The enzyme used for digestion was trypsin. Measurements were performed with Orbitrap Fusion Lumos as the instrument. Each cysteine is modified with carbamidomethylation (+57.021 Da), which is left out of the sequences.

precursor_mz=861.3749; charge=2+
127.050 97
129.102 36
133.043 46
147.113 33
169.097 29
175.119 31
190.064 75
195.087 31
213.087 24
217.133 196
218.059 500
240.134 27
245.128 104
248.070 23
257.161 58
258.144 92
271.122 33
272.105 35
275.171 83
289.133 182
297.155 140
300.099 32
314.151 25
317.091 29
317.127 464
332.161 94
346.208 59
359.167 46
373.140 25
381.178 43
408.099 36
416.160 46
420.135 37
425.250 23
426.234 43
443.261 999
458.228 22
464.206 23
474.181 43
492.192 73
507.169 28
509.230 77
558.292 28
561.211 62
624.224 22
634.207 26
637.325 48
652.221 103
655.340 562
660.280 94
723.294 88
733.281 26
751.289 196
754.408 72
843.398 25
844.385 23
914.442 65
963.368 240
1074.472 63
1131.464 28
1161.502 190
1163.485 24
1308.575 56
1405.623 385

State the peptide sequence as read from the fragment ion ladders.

Precursor record: m/z 861.3749 | charge 2+ | neutral mass 1720.735 Da.

y ladder, starting at 19.018 for water plus a proton, read from the C-terminus:
y1 147.113: +128.095 = K
y2 275.171: +128.058 = Q
y3 346.208: +71.037 = A
y4 443.261: +97.053 = P
y5 558.292: +115.031 = D
y6 655.340: +97.048 = P
y7 754.408: +99.068 = V
y8 914.442: +160.034 = C(+57.02)
y9 1074.472: +160.030 = C(+57.02)
y10 1161.502: +87.030 = S
y11 1308.575: +147.073 = F
y12 1405.623: +97.048 = P
Whole peptide (MH+) minus the last y ion: 316.12 = possibly C(+57.02) + R

The b series is read from the N-terminus and starts from a proton (1.007):
b2 218.059: +217.052 = possibly C(+57.02) + G
b3 317.127: +99.068 = V

The steps fix (217.052 Da)VPFSCCVPDPAQK, where a mass stands for residues that they leave open.

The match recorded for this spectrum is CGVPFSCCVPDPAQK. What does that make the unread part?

C[Carbamidomethyl]G weighs 217.052, for the gap of 217.052.
Calculated mass 1720.737 Da; observed 1720.735 Da.

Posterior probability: 99%
Peak assignments:
443.26 → y4
655.34 → y6
218.06 → b2
317.13 → b3
1405.62 → y12
217.13 → internal PF-CO
751.29 → internal PFSCCV
1161.50 → y10
289.13 → a3
297.16 → internal PAQ
245.13 → internal PF
652.22 → internal PFSCC
332.16 → internal PFS
258.14 → y2-NH3
275.17 → y2
190.06 → a2
492.19 → internal PFSC
754.41 → y7
914.44 → y8
1074.47 → y9
346.21 → y3
257.16 → y2-H2O
1308.58 → y11
637.33 → y6-H2O
133.04 → a1
426.23 → y4-NH3
381.18 → internal PDPA
420.14 → internal CCV
408.10 → internal SCC
129.10 → y1-H2O
147.11 → y1
169.10 → internal PA
558.29 → y5
507.17 → internal SCCV
314.15 → internal PFS-H2O
213.09 → internal PD
425.25 → y4-H2O
248.07 → internal SC